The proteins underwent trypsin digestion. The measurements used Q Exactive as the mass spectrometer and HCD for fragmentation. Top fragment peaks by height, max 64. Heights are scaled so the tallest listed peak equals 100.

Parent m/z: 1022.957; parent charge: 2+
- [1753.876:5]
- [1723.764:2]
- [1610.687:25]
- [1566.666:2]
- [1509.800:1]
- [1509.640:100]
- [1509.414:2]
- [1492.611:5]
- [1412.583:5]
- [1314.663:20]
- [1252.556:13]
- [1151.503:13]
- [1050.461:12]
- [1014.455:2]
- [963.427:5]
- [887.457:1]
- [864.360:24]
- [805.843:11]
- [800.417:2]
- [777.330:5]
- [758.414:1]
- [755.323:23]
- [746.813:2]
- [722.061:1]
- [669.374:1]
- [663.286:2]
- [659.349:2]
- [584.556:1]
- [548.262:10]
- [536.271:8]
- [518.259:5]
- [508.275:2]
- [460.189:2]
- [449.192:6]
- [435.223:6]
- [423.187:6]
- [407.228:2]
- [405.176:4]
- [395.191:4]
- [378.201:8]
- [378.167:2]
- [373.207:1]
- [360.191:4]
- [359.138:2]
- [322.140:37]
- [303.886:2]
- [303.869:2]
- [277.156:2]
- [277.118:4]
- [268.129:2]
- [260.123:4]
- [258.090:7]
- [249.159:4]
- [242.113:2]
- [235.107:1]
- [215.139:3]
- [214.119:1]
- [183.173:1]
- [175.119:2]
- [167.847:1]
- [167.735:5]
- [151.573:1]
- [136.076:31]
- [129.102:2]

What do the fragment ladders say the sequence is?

The precursor at m/z 1022.957, charge 2+, has a neutral mass of 2043.899 Da.

y series, C-terminal end first, starting from the mass of water plus a proton (19.018):
y1 175.119: +156.101 = R
y3 449.192: +274.073 = a mass that would fit C(+57.02) + N
y4 548.262: +99.070 = V
y5 663.286: +115.024 = D
y6 777.330: +114.044 = N
y7 864.360: +87.030 = S
y8 963.427: +99.067 = V
y9 1050.461: +87.034 = S
y10 1151.503: +101.042 = T
y11 1252.556: +101.053 = T
y12 1412.583: +160.027 = C(+57.02)
y13 1509.640: +97.057 = P
y14 1610.687: +101.047 = T
y15 1723.764: +113.077 = L/I
Last y ion to MH+: 321.14 = an unassigned stretch

b series, N-terminal residue first, counted from a proton (1.007):
b? 322.140: +321.133 = an unassigned stretch
b? 435.223: +113.083 = L/I
b? 536.271: +101.048 = T

The steps fix <321.133>LTPC[+57.0215]TTSVSNDV<274.073>R, where a mass stands for residues that they leave open. L stands for leucine or isoleucine, which have the same mass.

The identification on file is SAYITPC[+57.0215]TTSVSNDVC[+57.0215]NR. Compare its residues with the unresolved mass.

321.133 Da is SAY, whose residues add up to 321.132.
274.073 Da is C[+57.0215]N, whose residues add up to 274.074.
The peptide's calculated mass is 2043.899 Da.

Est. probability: 99%
Annotated peaks:
ion	m/z
Imm-Y	136.076
y1	175.119
int IT	215.139
int AY	235.107
int YI-CO	249.159
int PC[+57.0215]	258.090
int YI	277.156
b3	322.140
int TPC[+57.0215]	359.138
int YIT-H2O	360.191
int YIT	378.201
a4	407.228
b4	435.223
y3	449.192
int TPC[+57.0215]T	460.189
a5	508.275
b5-H2O	518.259
b5	536.271
y4	548.262
y5	663.286
y13-NH3^2	746.813
y13^2	755.323
y6	777.330
y14^2	805.843
y7	864.360
y8	963.427
y9	1050.461
y10	1151.503
y11	1252.556
y12	1412.583
y13-NH3	1492.611
y13	1509.640
y14	1610.687
y15	1723.764